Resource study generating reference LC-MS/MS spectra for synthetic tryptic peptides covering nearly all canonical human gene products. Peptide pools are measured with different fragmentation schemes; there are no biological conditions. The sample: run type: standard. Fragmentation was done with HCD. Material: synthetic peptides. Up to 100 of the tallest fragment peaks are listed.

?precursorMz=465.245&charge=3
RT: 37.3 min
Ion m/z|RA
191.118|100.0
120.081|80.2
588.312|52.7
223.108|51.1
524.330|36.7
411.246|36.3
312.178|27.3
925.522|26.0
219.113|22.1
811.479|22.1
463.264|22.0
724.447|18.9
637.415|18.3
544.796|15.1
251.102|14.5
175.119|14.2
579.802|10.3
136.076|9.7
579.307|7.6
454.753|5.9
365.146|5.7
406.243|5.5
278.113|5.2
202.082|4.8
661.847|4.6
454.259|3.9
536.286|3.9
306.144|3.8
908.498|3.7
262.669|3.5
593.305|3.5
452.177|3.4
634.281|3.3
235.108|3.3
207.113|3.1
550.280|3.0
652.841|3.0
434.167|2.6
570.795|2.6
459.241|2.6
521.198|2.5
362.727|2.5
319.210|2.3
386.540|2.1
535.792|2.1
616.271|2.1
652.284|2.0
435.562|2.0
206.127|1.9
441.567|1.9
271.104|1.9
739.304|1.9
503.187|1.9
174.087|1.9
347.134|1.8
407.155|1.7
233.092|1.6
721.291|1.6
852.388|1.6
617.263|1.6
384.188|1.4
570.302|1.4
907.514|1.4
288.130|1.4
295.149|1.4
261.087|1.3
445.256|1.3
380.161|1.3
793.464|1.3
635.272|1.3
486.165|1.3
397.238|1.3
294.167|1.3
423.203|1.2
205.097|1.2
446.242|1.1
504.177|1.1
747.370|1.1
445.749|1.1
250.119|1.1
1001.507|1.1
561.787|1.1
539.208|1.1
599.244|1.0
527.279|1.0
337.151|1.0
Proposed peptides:
1) AFSYNSSLLVHR | high
Chemical formula: C63H96N18O18 | Theoretical neutral mass: 1392.7150 Da | Matched intensity: 92% | Cleavages seen: 11 of 11 | Neutral mass: 1392.713 Da | Order taken from the database: none
Fragment assignments:
imm. F: 120.08
imm. Y: 136.08
int. NS-CO: 174.09
y1: 175.12
a2: 191.12
int. NS: 202.08
y3(2+): 206.13
int. FS-CO: 207.11
b2: 219.11
int. SY-CO: 223.11
int. SY-H2O: 233.09
int. FS: 235.11
int. YN-CO: 250.12
int. SY: 251.10
y4(2+): 262.67
int. YN: 278.11
y2-H2O: 294.17
y2-NH3: 295.15
b3: 306.14
y2: 312.18
y5(2+): 319.21
int. SYN-H2O: 347.13
y6(2+): 362.73
int. SYN: 365.15
y7-H2O(2+): 397.24
y7(2+): 406.24
y3: 411.25
y11(3+): 441.57
int. SYNS: 452.18
y8-H2O(2+): 454.26
y8-NH3(2+): 454.75
p-H2O(3+): 459.24
y8(2+): 463.26
y4: 524.33
y9-H2O(2+): 535.79
y9-NH3(2+): 536.29
y9(2+): 544.80
y10-H2O(2+): 579.31
y10-NH3(2+): 579.80
y10(2+): 588.31
y5: 637.42
y11-H2O(2+): 652.84
y11(2+): 661.85
y6: 724.45
b7-H2O: 739.30
y7-H2O: 793.46
y7: 811.48
b8-H2O: 852.39
y8-H2O: 907.51
y8-NH3: 908.50
y8: 925.52